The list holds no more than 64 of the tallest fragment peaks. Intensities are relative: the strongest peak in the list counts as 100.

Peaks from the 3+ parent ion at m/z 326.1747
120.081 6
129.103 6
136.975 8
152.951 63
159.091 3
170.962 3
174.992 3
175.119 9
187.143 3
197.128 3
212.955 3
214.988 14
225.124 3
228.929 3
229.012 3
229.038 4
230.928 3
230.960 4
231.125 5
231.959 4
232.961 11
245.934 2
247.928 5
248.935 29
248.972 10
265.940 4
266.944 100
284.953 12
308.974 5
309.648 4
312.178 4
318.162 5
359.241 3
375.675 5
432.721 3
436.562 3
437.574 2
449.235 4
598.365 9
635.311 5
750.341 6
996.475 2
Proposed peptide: IIDWHHR
Match probability: 0.90
Matched intensity: 13%
Bonds covered: 5 of 6
From protein: NUAK family SNF1-like kinase 1 (NUAK1, O60285)
Location: 331-337
Species: Homo sapiens
Order not fixed by the main ion series: none
Peak annotations:
120.081 6 unknown
129.103 6 unknown
136.975 8 unknown
152.951 63 unknown
159.091 3 imm W
170.962 3 unknown
174.992 3 unknown
175.119 9 y1
187.143 3 unknown
197.128 3 unknown
212.955 3 unknown
214.988 14 unknown
225.124 3 y3^2
228.929 3 unknown
229.012 3 unknown
229.038 4 unknown
230.928 3 unknown
230.960 4 unknown
231.125 5 unknown
231.959 4 unknown
232.961 11 unknown
245.934 2 unknown
247.928 5 unknown
248.935 29 unknown
248.972 10 unknown
265.940 4 unknown
266.944 100 unknown
284.953 12 unknown
308.974 5 unknown
309.648 4 y4-NH3^2
312.178 4 y2
318.162 5 y4^2
359.241 3 unknown
375.675 5 y5^2
432.721 3 unknown
436.562 3 unknown
437.574 2 unknown
449.235 4 y3
598.365 9 unknown
635.311 5 y4
750.341 6 y5
996.475 2 unknown

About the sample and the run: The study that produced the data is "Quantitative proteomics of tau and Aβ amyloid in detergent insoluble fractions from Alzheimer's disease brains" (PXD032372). Sample: Homo sapiens. Conditions of this sample: material: frontal cortex; clinical group: Alzheimer's disease. Digestion: trypsin. Acquisition: HCD on Orbitrap Eclipse.